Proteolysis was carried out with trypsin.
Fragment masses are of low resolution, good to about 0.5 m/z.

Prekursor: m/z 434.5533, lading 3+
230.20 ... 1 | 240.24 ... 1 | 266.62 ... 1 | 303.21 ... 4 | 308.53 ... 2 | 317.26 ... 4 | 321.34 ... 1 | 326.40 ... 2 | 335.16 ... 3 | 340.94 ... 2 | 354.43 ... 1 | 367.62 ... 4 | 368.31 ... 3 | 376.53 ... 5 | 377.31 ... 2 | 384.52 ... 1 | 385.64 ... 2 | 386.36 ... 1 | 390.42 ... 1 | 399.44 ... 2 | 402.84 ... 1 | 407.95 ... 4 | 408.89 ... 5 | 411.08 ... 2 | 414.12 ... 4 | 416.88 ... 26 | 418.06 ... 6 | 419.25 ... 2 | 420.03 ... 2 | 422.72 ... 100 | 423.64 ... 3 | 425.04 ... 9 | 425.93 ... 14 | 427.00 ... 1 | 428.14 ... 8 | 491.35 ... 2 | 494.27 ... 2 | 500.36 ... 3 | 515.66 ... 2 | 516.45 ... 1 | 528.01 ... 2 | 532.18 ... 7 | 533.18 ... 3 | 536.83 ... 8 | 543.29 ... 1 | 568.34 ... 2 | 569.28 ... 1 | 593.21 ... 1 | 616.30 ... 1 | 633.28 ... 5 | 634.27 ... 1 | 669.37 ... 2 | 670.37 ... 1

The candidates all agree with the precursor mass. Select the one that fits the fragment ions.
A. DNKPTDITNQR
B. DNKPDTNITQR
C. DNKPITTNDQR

(C)

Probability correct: 99%
Assignments: 303.21 = y2, 317.26 = y5(2+), 335.16 = b6(2+), 367.62 = y6(2+), 500.36 = b9(2+), 532.18 = y4, 533.18 = y4+i, 536.83 = y9(2+), 568.34 = b5, 633.28 = y5, 634.27 = y5+i, 669.37 = b6, 670.37 = b6+i